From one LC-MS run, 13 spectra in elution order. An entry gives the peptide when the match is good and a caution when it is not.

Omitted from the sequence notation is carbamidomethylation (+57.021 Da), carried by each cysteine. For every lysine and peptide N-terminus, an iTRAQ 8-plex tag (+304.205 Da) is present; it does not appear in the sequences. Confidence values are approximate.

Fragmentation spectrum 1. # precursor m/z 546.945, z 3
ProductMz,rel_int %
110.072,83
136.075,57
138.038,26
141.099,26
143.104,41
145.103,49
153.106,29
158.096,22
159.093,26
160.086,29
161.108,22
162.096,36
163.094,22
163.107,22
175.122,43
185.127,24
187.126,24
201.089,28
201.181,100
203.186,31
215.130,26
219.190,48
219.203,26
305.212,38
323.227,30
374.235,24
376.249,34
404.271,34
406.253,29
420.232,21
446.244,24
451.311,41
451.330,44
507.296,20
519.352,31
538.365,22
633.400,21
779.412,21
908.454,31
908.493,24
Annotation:
175.122  y1
305.212  whole tag
Suggested sequence: SQLESEVSAQTR
Reliability: 60%
Other candidates: anything else (40%)

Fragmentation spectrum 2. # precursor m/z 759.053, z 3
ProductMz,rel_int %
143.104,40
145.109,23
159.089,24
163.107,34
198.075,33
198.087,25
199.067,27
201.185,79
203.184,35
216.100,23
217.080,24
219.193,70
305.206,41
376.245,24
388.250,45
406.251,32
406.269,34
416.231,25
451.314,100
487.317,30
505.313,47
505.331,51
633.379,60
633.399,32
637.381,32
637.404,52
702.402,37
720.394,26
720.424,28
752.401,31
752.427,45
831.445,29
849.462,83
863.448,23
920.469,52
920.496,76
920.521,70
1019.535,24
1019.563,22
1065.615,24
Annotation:
159.089  immonium W
198.087  internal-QS-H2O
216.100  internal-QS
217.080  internal-SE
451.314  y1
487.317  b2-H2O
505.331  b2
633.379  b3
637.404  y2
702.402  b4-H2O
720.424  b4
752.427  y3
831.445  b5-H2O
849.462  b5
863.448  y4-NH3
920.496  b6
1019.563  b7
Suggested sequence: TVQSEAVDSSSQDWK
Reliability: 99%
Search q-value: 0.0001

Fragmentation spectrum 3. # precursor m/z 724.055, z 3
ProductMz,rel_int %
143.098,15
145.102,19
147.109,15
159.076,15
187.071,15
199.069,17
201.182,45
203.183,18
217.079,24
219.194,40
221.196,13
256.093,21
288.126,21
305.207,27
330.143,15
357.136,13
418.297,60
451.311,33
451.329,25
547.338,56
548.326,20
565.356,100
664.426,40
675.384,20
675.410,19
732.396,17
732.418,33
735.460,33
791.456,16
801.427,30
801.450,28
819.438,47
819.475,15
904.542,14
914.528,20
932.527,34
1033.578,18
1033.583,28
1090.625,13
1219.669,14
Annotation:
159.076  internal-TG
187.071  internal-GE
418.297  b1
451.311  y1
547.338  b2
548.326  y2-NH3
565.356  y2
664.426  y3
675.410  b3
732.418  b4
735.460  y4
791.456  a5
801.450  b5-H2O
819.438  b5
904.542  a6
914.528  b6-H2O
932.527  b6
1033.583  b7
1090.625  b8
1219.669  b9
Suggested sequence: LEQGSLTGESEAVNK
Reliability: 99%
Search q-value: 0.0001

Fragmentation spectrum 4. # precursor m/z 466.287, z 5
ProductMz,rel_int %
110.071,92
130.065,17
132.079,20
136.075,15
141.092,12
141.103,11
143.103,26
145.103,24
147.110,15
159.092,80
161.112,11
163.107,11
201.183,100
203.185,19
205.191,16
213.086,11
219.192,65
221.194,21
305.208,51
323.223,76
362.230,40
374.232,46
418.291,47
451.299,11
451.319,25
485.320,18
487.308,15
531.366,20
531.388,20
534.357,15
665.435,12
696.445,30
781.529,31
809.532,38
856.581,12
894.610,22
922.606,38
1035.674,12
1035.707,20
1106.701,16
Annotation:
418.291  b1
531.388  b2
Suggested sequence: IISEFPVGFIDVVKR
Reliability: 45%
Other candidates: anything else (55%)

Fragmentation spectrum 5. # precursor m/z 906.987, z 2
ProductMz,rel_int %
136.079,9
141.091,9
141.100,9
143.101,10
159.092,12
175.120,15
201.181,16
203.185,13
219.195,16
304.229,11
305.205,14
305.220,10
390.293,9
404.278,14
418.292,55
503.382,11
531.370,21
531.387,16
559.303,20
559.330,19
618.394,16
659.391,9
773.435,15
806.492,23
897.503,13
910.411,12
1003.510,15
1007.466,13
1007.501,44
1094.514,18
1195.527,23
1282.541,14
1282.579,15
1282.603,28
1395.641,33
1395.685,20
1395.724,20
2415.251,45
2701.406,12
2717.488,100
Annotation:
175.120  y1
418.292  b1
503.382  a2
531.387  b2
806.492  b5
910.411  y8
1007.466  y9
1094.514  y10
1282.603  y12
1395.685  y13
Suggested sequence: LLSTSPPSESSTFR
Reliability: 90%
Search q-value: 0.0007

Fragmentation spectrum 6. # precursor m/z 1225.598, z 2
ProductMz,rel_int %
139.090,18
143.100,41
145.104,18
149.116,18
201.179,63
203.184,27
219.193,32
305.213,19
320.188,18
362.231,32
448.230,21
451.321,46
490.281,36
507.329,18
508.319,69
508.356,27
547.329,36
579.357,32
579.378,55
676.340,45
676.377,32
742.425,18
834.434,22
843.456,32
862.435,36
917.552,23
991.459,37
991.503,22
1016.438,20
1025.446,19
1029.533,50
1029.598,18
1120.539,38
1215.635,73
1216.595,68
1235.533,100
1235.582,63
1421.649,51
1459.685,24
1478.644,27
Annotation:
305.213  whole tag
362.231  b1
451.321  y1
579.378  y3
862.435  b5
1029.533  y7
1120.539  b7
1215.635  y8
1216.595  p-H2O++
1235.533  b8
1421.649  b9
1459.685  y10
1478.644  b10
Suggested sequence: GQGEWEEDWGETYAGK
Reliability: 99%
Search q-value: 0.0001

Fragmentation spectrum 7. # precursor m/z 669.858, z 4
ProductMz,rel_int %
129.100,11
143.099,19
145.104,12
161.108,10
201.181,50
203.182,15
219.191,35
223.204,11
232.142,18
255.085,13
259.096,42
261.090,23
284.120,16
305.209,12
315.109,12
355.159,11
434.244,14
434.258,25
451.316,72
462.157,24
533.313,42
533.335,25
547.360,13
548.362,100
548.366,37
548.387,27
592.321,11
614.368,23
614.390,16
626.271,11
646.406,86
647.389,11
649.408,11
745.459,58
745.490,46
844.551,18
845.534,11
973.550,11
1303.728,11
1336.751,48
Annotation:
305.209  whole tag
355.159  internal-PEGA
434.258  b1
451.316  y1
533.313  b2
548.366  y2
646.406  b3
649.408  y3
745.490  b4
844.551  b5
1303.728  b9
Suggested sequence: EVLVVESENPEGAGVDVTPK
Reliability: 90%
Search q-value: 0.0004

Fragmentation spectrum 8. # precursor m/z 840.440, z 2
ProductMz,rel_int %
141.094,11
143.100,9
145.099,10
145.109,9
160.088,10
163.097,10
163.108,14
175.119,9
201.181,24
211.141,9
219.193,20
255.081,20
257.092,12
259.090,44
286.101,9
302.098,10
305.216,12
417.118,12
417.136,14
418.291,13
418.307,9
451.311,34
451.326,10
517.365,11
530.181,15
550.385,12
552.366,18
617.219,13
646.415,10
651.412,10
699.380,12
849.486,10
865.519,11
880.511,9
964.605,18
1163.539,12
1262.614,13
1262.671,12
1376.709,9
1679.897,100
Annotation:
175.119  y1
418.291  b1
517.365  b2
646.415  b3
699.380  y6
1163.539  y10
1262.614  y11
Suggested sequence: LVEMGFPEAQVR
Reliability: 90%
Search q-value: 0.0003

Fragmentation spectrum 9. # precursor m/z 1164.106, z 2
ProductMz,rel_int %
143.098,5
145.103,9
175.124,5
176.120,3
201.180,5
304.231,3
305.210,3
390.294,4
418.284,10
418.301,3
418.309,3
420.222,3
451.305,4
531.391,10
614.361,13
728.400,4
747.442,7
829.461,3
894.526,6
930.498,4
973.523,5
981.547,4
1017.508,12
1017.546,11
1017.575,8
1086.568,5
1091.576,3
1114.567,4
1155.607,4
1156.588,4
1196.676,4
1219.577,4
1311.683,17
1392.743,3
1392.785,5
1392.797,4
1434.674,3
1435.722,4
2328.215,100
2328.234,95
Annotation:
305.210  whole tag
390.294  a1
418.301  b1
614.361  y5
728.400  y6
747.442  b4
829.461  y7
894.526  b5
930.498  y8
981.547  b6
1017.546  y9
1114.567  y10-NH3
1155.607  p-NH3++
Suggested sequence: LLSEFSQSNSTTNPTQLR
Reliability: 99%
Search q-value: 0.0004

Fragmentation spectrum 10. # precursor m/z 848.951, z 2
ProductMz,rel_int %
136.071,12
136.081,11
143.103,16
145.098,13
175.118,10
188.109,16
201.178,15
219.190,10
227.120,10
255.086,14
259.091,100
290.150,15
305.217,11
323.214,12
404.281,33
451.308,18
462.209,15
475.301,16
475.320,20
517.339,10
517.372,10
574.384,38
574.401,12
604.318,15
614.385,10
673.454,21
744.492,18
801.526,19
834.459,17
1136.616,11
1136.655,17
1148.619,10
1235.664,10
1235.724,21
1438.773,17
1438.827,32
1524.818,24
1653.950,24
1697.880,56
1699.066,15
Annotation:
175.118  y1
604.318  y6
Suggested sequence: GNDFELIPFGAGR
Reliability: 60%
Other candidates: LVGVVCDFVNNR with an M+1 precursor (10%); anything else (30%)

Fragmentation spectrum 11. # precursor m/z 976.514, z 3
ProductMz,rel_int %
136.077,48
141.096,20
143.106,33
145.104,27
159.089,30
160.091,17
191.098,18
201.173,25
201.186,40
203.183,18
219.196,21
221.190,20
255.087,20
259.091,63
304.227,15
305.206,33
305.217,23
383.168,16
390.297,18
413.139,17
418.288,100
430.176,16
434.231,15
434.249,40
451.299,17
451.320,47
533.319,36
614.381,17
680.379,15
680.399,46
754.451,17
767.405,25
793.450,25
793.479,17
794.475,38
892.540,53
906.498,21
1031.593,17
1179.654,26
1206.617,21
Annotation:
136.077  immonium Y
159.089  immonium W
434.249  b1
451.320  y1
533.319  b2
614.381  y2
680.399  b3
793.479  b4
892.540  b5
1179.654  b8
1206.617  y7
Suggested sequence: EVFLVGTEWDQLDSVYQYK
Reliability: 99%
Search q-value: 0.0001

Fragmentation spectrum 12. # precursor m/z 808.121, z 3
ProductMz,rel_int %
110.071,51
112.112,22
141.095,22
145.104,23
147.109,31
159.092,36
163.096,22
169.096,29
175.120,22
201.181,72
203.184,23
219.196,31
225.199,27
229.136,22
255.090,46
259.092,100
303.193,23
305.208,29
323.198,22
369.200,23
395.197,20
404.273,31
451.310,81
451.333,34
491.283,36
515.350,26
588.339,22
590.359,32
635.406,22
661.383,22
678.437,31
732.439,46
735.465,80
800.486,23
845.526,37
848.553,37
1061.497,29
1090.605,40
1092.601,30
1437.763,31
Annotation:
110.071  immonium H
159.092  immonium W
451.310  y1
491.283  b1
590.359  b2
678.437  y4
732.439  b4
735.465  y5
845.526  b5
848.553  y6
1437.763  b10
Suggested sequence: WVAAINTTFEHIGGGLK
Reliability: 99%
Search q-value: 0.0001

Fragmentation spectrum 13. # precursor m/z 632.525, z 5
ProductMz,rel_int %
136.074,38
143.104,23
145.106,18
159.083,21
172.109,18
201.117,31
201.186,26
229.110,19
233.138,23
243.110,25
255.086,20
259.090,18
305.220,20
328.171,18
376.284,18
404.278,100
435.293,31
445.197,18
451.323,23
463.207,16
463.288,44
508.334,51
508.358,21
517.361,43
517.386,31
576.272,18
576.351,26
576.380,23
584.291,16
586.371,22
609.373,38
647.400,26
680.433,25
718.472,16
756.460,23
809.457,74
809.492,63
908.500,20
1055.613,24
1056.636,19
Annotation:
136.074  immonium Y
243.110  internal-GGQ
376.284  a1
404.278  b1
451.323  y1
508.334  y2
517.361  b2
680.433  b3
756.460  y4
809.457  b4
809.492  y5-H2O
1055.613  b6
Suggested sequence: VLYEVFPMSFLMEQAGGQAFTGK
Reliability: 90%
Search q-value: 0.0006

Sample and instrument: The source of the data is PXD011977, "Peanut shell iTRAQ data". Sample origin: Arachis hypogaea. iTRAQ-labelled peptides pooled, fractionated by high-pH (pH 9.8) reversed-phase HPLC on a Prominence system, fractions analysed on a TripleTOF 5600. Recorded for this sample: run type: fraction series; material: shell; extract: high-pH reversed-phase peptide fraction; itraq channels: mixed treatment conditions. Peptides were generated by digestion with trypsin. Analysis was carried out on TripleTOF 5600.